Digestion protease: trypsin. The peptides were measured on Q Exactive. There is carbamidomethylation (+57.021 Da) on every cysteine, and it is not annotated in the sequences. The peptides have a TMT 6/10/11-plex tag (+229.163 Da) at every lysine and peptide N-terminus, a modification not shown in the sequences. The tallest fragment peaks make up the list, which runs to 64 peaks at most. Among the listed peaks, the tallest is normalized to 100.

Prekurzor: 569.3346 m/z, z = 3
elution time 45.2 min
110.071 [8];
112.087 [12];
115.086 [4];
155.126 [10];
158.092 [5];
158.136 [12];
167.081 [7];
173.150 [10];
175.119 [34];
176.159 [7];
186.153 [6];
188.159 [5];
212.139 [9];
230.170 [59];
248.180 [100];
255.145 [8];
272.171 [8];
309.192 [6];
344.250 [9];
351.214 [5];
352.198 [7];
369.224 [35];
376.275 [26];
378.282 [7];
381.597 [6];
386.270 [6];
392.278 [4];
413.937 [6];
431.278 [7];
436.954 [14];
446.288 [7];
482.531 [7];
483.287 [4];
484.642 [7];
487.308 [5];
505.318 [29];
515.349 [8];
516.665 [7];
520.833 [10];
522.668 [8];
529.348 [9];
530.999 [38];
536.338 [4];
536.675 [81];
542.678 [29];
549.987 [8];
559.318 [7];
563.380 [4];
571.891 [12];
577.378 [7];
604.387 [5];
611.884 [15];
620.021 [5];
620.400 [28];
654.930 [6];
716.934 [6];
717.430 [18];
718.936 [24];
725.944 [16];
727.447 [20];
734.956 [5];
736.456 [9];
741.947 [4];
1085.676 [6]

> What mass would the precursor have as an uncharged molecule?
Result 1704.982 Da; calc: (m/z − 1.00728) × 3.

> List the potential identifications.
{"RNISKLS[Phospho]PPR": "high, 98%"}

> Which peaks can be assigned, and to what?
175.119 [y1], 272.171 [y2], 369.224 [y3], 386.270 [b1], 529.348 [b5²⁺], 158.092 [y1-NH3], 255.145 [y2-NH3], 351.214 [y3-H2O], 352.198 [y3-NH3], 483.287 [b2-NH3], 520.833 [b5-NH3²⁺], 577.378 [b6-NH3²⁺], 620.400 [b7-H3PO4²⁺], 536.675 [precursor-H3PO4³⁺], 112.087 [imm(R-NH3)], 230.170 [whole tag]

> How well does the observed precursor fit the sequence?
Calc. m/z 569.3341, error +0.8 ppm.

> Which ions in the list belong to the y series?
y1, y2 and y3.